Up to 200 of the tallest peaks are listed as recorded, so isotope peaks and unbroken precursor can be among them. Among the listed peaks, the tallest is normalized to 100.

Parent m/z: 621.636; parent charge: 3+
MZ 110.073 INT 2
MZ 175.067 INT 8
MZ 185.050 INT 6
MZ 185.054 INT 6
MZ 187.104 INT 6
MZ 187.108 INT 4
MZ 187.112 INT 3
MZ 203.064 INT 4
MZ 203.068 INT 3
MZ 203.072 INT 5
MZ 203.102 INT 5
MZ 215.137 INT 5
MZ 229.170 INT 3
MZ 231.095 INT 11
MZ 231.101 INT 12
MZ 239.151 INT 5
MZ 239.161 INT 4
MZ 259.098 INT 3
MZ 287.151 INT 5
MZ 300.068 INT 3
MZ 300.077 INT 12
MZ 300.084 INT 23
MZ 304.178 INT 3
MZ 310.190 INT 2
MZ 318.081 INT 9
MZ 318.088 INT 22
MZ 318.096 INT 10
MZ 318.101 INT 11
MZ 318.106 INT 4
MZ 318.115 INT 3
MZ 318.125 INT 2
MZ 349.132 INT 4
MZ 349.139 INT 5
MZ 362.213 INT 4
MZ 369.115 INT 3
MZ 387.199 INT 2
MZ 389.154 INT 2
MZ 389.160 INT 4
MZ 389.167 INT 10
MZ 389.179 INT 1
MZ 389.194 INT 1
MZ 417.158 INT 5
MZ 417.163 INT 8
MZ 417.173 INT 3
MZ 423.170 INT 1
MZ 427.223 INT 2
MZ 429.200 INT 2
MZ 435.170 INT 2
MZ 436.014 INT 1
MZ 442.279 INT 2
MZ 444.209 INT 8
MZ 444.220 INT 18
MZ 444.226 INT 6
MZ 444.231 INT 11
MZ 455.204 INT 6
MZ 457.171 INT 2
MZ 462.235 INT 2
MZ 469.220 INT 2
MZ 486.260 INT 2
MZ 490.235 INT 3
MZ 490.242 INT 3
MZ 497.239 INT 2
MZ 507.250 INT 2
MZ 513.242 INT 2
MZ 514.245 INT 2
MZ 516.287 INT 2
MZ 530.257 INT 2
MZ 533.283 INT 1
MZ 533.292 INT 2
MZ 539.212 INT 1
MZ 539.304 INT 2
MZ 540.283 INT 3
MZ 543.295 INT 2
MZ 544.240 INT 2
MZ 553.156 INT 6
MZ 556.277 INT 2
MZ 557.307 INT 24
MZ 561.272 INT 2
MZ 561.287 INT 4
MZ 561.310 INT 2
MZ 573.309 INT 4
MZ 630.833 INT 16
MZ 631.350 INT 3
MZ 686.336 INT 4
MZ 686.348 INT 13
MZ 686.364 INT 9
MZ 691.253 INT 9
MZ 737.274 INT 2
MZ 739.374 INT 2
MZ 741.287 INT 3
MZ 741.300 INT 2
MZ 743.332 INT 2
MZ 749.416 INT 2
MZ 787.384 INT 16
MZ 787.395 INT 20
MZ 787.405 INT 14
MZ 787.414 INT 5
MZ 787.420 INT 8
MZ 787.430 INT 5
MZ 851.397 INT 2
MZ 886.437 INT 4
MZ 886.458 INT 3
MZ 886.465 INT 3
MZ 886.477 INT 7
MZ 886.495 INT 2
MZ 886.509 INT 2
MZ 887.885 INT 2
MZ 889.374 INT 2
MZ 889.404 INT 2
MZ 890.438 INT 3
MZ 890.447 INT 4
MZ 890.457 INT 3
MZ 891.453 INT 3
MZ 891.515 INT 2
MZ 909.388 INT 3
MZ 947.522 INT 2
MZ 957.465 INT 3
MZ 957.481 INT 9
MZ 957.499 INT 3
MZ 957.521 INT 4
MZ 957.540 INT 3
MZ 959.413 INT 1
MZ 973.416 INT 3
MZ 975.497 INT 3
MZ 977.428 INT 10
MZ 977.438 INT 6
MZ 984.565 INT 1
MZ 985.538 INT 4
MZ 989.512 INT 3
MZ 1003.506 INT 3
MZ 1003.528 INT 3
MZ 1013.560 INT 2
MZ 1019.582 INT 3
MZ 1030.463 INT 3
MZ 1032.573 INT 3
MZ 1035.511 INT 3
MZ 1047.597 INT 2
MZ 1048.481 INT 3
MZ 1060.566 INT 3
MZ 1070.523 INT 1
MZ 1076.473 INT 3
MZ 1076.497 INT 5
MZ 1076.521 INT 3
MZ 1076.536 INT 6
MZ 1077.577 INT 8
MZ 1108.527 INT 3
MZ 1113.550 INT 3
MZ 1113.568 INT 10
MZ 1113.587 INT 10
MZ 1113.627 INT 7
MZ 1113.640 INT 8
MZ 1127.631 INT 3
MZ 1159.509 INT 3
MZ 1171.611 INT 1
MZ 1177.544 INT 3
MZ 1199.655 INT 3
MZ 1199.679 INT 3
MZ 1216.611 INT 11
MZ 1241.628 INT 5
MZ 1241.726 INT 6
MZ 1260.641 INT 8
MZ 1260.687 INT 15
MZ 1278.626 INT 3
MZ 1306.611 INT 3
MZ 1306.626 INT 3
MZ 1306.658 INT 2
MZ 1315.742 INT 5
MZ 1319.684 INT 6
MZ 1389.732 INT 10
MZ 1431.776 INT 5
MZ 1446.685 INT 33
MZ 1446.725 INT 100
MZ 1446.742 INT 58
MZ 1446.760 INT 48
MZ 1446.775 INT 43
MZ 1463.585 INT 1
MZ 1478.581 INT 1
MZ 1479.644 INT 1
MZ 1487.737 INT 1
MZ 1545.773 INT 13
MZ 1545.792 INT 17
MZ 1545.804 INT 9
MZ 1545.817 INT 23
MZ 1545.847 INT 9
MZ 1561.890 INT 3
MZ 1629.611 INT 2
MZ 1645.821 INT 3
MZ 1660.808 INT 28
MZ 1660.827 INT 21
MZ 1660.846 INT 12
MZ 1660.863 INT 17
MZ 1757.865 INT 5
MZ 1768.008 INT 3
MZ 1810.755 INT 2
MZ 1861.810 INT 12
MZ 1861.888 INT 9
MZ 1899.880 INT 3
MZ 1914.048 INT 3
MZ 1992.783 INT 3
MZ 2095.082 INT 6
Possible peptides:
1. DSDVGEFRAVTELGRPD (99%)
Modified residues: none
Formula: C78H123N23O30
Theoretical neutral mass: 1861.8806 Da
Intensity explained: 26%
Bond coverage: 14 of 16
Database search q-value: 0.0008
Source protein: HLA class II histocompatibility antigen, DRB1 beta chain (HLA-DRB1, P01911)
Taxon: Homo sapiens
Precursor neutral mass: 1861.886 Da
Residues whose order the peaks leave open: D1-S2, P16-D17
Fragment ions: 1446.742 (y13), 557.307 (y5), 300.084 (b3-18), 1660.827 (y15), 787.395 (y7), 444.220 (y4), 630.833 (y11^2+), 1260.687 (y11), 686.348 (y6), 231.095 (y2), 977.428 (b9), 389.167 (a4), 1113.587 (y10), 318.096 (b3), 1389.732 (y12), 1545.804 (y14), 957.481 (y9), 175.067 (a2), 417.163 (b4), 185.054 (b2-18), 1076.497 (b10), 203.068 (b2), 886.465 (y8), 1306.611 (b12), 1177.544 (b11), 540.283 (y5-17), 490.242 (GEFR internal), 1159.509 (b11-18), 889.374 (b8-17), 539.304 (y5-18), 530.257 (b10-17^2+), 387.199 (y3), 959.413 (b9-18)

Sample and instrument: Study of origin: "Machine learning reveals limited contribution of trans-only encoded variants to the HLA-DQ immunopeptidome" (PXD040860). This sample is of Homo sapiens origin. Experimental condition: run type: fraction series; strain: IHW09100; material: HLA-homozygous B lymphoblastoid cells; medium: RPMI with 15% fetal bovine serum and sodium pyruvate; extract: HLA-DQ-bound peptides (SPVL3 antibody affinity eluate); fraction: RP-HPLC fraction 21. Prep note: protease digestion skipped. Instrument for these spectra: TripleTOF 5600.